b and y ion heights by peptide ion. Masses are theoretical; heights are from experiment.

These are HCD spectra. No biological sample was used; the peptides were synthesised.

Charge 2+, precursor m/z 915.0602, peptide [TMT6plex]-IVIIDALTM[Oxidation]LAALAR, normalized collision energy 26
> m=175.119 h=2778 "y1"
> m=246.156 h=1111 "y2"
> m=343.254 h=9443 "b1"
> m=359.240 h=1111 "y3"
> m=430.277 h=1666 "y4"
> m=442.323 h=8887 "b2"
> m=501.314 h=1111 "y5"
> m=555.407 h=7778 "b3"
> m=614.398 h=1111 "y6"
> m=668.491 h=5000 "b4"
> m=761.434 h=555 "y7"
> m=783.518 h=10000 "b5"
> m=854.555 h=1666 "b6"
> m=862.482 h=1666 "y8"
> m=967.639 h=2222 "b7"
> m=975.566 h=1111 "y9"
> m=1046.603 h=5557 "y10"
> m=1068.687 h=555 "b8"
> m=1161.630 h=2778 "y11"
> m=1274.714 h=1666 "y12"
> m=1387.798 h=1666 "y13"
> m=1486.866 h=2222 "y14"

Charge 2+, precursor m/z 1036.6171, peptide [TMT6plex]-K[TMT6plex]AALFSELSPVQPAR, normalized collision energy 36
> m=175.119 h=5498 "y1"
> m=343.209 h=4299 "y3"
> m=471.267 h=1300 "y4"
> m=587.428 h=10000 "b1"
> m=603.368 h=2600 "b7++"
> m=658.465 h=4800 "b2"
> m=659.910 h=3999 "b8++"
> m=667.389 h=3601 "y6"
> m=703.426 h=7202 "b9++"
> m=729.502 h=4800 "b3"
> m=754.421 h=2400 "y7"
> m=801.487 h=2000 "b11++"
> m=842.586 h=4299 "b4"
> m=865.516 h=2600 "b12++"
> m=867.505 h=4900 "y8"
> m=989.655 h=3601 "b5"
> m=996.547 h=1300 "y9"
> m=1076.687 h=1899 "b6"
> m=1083.579 h=4099 "y10"
> m=1205.729 h=5098 "b7"
> m=1230.648 h=4800 "y11"
> m=1318.813 h=3101 "b8"
> m=1343.732 h=3000 "y12"
> m=1405.846 h=3999 "b9"
> m=1414.769 h=4399 "y13"
> m=1485.806 h=6299 "y14"
> m=1601.967 h=1200 "b11"
> m=1730.025 h=1000 "b12"
> m=1898.115 h=1000 "b14"

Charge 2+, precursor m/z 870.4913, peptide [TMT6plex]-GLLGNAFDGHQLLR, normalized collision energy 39
> m=175.119 h=3799 "y1"
> m=287.192 h=4199 "b1"
> m=288.203 h=600 "y2"
> m=400.276 h=4199 "b2"
> m=401.287 h=1000 "y3"
> m=513.360 h=2100 "b3"
> m=529.346 h=400 "y4"
> m=570.381 h=1000 "b4"
> m=606.322 h=1300 "b10++"
> m=666.405 h=500 "y5"
> m=670.351 h=2200 "b11++"
> m=670.857 h=1300 "y12++"
> m=684.424 h=1600 "b5"
> m=723.426 h=10000 "y6"
> m=726.893 h=700 "b12++"
> m=755.461 h=1100 "b6"
> m=902.530 h=500 "b7"
> m=985.521 h=600 "y8"
> m=1017.557 h=2700 "b8"
> m=1056.558 h=500 "y9"
> m=1074.578 h=1100 "b9"
> m=1227.623 h=1200 "y11"
> m=1340.707 h=700 "y12"

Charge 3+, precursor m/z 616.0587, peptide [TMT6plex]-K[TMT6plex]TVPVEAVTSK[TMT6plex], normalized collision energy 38
> m=282.681 h=100 "y3++"
> m=294.218 h=600 "b1++"
> m=344.742 h=3999 "b2++"
> m=376.276 h=2400 "y1"
> m=394.276 h=10000 "b3++"
> m=442.802 h=900 "b4++"
> m=463.308 h=3899 "y2"
> m=492.336 h=3101 "b5++"
> m=530.316 h=300 "y8++"
> m=556.858 h=7598 "b6++"
> m=564.355 h=7998 "y3"
> m=587.428 h=900 "b1"
> m=592.376 h=6602 "b7++"
> m=641.910 h=1700 "b8++"
> m=663.424 h=2500 "y4"
> m=688.476 h=1100 "b2"
> m=692.434 h=500 "b9++"
> m=734.461 h=2500 "y5"
> m=787.544 h=2100 "b3"
> m=863.504 h=2200 "y6"
> m=962.572 h=700 "y7"
> m=983.665 h=300 "b5"
> m=1059.625 h=2900 "y8"
> m=1112.708 h=300 "b6"
> m=1183.745 h=400 "b7"
> m=1259.741 h=200 "y10"
> m=1282.813 h=200 "b8"

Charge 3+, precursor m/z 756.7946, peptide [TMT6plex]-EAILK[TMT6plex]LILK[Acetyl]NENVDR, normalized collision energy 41
> m=175.119 h=10000 "y1"
> m=290.146 h=700 "y2"
> m=359.213 h=4500 "b1"
> m=389.214 h=400 "y3"
> m=430.250 h=5898 "b2"
> m=503.257 h=2000 "y4"
> m=507.342 h=7002 "b5++"
> m=543.334 h=5000 "b3"
> m=563.884 h=6699 "b6++"
> m=620.426 h=5000 "b7++"
> m=632.300 h=600 "y5"
> m=656.418 h=2400 "b4"
> m=676.968 h=2600 "b8++"
> m=746.343 h=1600 "y6"
> m=762.020 h=1400 "b9++"
> m=806.983 h=500 "y11++"
> m=819.042 h=900 "b10++"
> m=863.525 h=1000 "y12++"
> m=883.563 h=1000 "b11++"
> m=916.448 h=2300 "y7"
> m=940.585 h=600 "b12++"
> m=955.585 h=900 "y14++"
> m=1013.676 h=400 "b5"
> m=1029.532 h=3401 "y8"
> m=1126.760 h=400 "b6"
> m=1142.616 h=2000 "y9"
> m=1255.700 h=1899 "y10"
> m=1352.928 h=400 "b8"